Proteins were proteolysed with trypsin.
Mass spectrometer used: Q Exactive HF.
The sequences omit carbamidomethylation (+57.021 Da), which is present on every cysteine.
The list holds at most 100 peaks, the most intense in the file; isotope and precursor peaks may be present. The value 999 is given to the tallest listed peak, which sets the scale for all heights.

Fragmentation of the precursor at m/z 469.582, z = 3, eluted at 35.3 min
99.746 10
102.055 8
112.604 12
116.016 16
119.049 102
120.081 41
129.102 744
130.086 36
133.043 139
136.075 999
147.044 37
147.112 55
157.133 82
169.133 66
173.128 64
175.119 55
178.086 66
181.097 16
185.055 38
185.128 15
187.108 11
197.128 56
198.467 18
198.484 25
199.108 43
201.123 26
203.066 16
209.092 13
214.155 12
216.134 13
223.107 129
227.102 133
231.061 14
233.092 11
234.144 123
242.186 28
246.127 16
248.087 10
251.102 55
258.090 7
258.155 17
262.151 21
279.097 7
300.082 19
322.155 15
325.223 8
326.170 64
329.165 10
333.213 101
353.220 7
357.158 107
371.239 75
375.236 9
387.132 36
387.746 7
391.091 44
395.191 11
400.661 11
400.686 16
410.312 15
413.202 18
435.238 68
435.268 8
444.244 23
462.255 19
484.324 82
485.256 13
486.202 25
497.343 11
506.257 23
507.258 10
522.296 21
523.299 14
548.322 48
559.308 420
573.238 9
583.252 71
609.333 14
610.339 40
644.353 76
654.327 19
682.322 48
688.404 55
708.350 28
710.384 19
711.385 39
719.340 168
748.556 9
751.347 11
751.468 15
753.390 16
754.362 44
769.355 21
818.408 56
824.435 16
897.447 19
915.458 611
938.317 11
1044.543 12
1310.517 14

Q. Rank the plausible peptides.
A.
- YSLKPVCPEVSK (99%)

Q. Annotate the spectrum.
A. 147.112 y1 +K; 234.144 y2 +S; 333.213 y3 +V; 462.255 y4 +E; 559.308 y5 +P; 719.340 y6 +C; 818.408 y7 +V; 915.458 y8 +P; 251.102 b2 +YS; 688.404 b6; 129.102 y1-18; 130.086 y1-17; 216.134 y2-18; 444.244 y4-18; 897.447 y8-18; 233.092 b2-18; 223.107 a2; 169.133 internal-PV-28; 173.128 internal-SL-28; 187.108 internal-VS; 197.128 internal-PV; 199.108 internal-PE-28; 201.123 internal-SL; 209.092 internal-PE-18; 227.102 internal-PE; 242.186 internal-LK; 258.090 internal-CP; 325.223 internal-KPV; 326.170 internal-PEV; 357.158 internal-PVC; 387.132 internal-CPE; 413.202 internal-PEVS; 485.256 internal-KPVC; 486.202 internal-VCPE; 583.252 internal-PVCPE; 682.322 internal-PVCPEV; 102.055 imm. E; 133.043 imm. C(cam); 136.075 imm. Y
Looks chimeric with: DDCLLM[Oxidation]R (2+), giving 175.119 y1; 231.061 b2; 322.155 y2; 391.091 b3; 435.238 y3; 548.322 y4; 708.350 y5